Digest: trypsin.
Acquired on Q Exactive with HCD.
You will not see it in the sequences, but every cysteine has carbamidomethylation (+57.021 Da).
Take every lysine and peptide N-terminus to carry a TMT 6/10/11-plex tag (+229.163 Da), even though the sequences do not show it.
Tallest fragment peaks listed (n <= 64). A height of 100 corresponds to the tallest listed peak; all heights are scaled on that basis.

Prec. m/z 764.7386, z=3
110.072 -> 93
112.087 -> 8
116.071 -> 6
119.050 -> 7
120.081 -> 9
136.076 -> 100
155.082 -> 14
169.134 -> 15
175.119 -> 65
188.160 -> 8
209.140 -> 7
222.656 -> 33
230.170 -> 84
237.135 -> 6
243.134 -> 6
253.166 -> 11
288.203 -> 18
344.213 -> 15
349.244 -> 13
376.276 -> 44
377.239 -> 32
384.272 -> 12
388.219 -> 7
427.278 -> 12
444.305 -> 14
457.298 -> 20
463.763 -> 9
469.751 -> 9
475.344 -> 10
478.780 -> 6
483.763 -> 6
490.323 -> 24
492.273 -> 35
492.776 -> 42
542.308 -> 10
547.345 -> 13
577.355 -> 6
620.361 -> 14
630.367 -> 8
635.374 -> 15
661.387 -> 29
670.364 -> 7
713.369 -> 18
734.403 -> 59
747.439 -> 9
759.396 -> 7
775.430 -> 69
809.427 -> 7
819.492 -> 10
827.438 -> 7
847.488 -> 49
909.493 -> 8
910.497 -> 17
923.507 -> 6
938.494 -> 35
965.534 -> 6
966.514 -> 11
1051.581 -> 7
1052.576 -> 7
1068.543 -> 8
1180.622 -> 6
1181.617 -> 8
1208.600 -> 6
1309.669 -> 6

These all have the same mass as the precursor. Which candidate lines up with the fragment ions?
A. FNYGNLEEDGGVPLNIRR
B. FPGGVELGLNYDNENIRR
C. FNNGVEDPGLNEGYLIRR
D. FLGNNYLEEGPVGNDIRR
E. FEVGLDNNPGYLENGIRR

Best fit: D

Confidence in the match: confident, 99%
Ions assigned: imm(R-NH3) at 112.087 | imm(F) at 120.081 | imm(Y) at 136.076 | int(GP) at 155.082 | y1 at 175.119 | y3^2+ at 222.656 | cleaved tag at 230.170 | int(LE) at 243.134 | a1 at 349.244 | b1 at 377.239 | y3-NH3 at 427.278 | y3 at 444.305 | y8^2+ at 463.763 | y9-NH3^2+ at 483.763 | b2 at 490.323 | y9^2+ at 492.273 | y9^2+ isotope at 492.776 | y4-NH3 at 542.308 | b3 at 547.345 | b4 at 661.387 | y6-NH3 at 713.369 | a5 at 747.439 | y13^2+ at 759.396 | b5 at 775.430 | y8-NH3 at 909.493 | a6 at 910.497 | b6 at 938.494 | y9-H2O at 965.534 | y9-NH3 at 966.514 | b7 at 1051.581 | b7 isotope at 1052.576 | b8 at 1180.622 | b8 isotope at 1181.617 | b9 at 1309.669